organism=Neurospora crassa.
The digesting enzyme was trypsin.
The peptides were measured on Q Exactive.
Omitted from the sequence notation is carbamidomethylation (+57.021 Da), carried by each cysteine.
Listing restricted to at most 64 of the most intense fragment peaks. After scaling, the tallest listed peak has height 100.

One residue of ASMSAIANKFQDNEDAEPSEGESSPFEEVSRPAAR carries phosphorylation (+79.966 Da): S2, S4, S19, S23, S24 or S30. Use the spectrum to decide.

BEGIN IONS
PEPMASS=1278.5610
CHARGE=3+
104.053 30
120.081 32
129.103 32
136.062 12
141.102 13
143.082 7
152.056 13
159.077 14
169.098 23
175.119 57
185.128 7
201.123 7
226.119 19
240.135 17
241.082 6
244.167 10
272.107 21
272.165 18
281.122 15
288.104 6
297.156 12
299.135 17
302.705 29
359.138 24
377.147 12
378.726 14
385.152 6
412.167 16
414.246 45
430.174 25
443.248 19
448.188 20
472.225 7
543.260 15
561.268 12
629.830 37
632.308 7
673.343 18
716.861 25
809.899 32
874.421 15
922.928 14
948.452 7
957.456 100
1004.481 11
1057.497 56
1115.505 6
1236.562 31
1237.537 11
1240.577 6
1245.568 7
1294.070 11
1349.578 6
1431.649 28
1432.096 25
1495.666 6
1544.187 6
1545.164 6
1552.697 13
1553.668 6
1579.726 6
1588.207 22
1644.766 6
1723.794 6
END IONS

ASMSAIANKFQDNEDAEPS(+79.97)EGESSPFEEVSRPAAR, with S19 as the site. Ion evidence (y13++ at 716.861, y15++ at 809.899 and y16++ at 874.421) fits S19, not S23. y12++ at 673.343, y13++ at 716.861 and y15++ at 809.899: consistent with S19, not with S24. ion(s): y11++ at 629.830, y13++ at 716.861 and y15++ at 809.899 | fits: S19 | does not fit: S30.

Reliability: almost certain
Marked peaks: imm(M) = 104.053; imm(F) = 120.081; PA-CO internal = 141.102; AA internal = 143.082; b2 = 159.077; PA internal = 169.098; y1 = 175.119; AI internal = 185.128; PAA internal = 240.135; b3-H2O = 272.107; b4-H2O = 359.138; b4 = 377.147; y7++ = 378.726; y4 = 414.246; b5-H2O = 430.174; y8++ = 443.248; b5 = 448.188; b6-H2O = 543.260; b6 = 561.268; y11++ = 629.830; b7 = 632.308; y12++ = 673.343; y13++ = 716.861; y15++ = 809.899; y16++ = 874.421; y18-H3PO4++ = 957.456; b10-NH3 = 1004.481; y20-H3PO4++ = 1057.497; y23-H3PO4++ = 1236.562; y24-H3PO4++ = 1294.070; y26-H3PO4++ = 1431.649; y27-H3PO4++ = 1495.666; y28-H3PO4++ = 1552.697; y29-H3PO4++ = 1588.207; y30-H3PO4++ = 1644.766; y32-H3PO4++ = 1723.794